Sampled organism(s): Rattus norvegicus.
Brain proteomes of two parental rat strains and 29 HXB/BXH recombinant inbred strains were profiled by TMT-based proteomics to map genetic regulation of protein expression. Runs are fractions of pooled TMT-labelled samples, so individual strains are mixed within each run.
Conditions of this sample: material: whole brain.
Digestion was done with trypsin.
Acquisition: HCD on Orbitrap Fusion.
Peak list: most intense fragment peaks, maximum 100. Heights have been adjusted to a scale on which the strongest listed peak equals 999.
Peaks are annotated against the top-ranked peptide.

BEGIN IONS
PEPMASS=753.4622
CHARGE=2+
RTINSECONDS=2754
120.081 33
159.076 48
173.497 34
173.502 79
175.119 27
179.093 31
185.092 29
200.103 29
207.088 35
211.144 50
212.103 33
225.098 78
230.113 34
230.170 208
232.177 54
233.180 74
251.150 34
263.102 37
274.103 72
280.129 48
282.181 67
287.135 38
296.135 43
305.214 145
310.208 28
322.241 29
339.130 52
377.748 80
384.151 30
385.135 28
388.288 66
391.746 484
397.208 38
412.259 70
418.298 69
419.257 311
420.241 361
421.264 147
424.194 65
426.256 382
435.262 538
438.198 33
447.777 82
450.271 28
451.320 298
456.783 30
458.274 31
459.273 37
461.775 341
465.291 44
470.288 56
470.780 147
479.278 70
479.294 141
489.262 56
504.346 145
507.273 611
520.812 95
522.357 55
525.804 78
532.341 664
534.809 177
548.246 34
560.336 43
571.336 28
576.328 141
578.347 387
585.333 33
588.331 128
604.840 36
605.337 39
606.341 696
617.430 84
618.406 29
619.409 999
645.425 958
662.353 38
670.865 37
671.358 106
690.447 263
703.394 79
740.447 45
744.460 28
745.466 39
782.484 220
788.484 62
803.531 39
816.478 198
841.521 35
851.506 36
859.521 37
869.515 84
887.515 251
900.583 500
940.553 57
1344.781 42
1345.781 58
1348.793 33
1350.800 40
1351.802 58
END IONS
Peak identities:
451.320,y1+
522.357,y2+
619.409,y3+
690.447,y4+
803.531,y5+
900.583,y6+
420.241,b1+
507.273,b2+
606.341,b3+
703.394,b4+
816.478,b5+
887.515,b6+
504.346,y2-H2O+
489.262,b2-H2O+
588.331,b3-H2O+
479.278,a2+
578.347,a3+
788.484,a5+
859.521,a6+
744.460,prec-H2O++
282.181,internal PLA
450.271,internal PLAPA
305.214,intact tag
Interpretation: [TMTpro]-DSVPLAPAK[TMTpro]
Conf.: 0.99
Also possible: none close
Mods: a TMTpro tag on the N-terminus and a TMTpro tag on K9 | Elemental formula: C56[13C]14H118N12[15N]4O19 | Precursor mass error: -0.8 ppm | Intensity explained: 41% | Backbone bonds with an ion: 8 of 8 | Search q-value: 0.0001 | From protein: Microtubule-associated protein 6 (Map6, Q63560) | Neutral mass: 1504.910 Da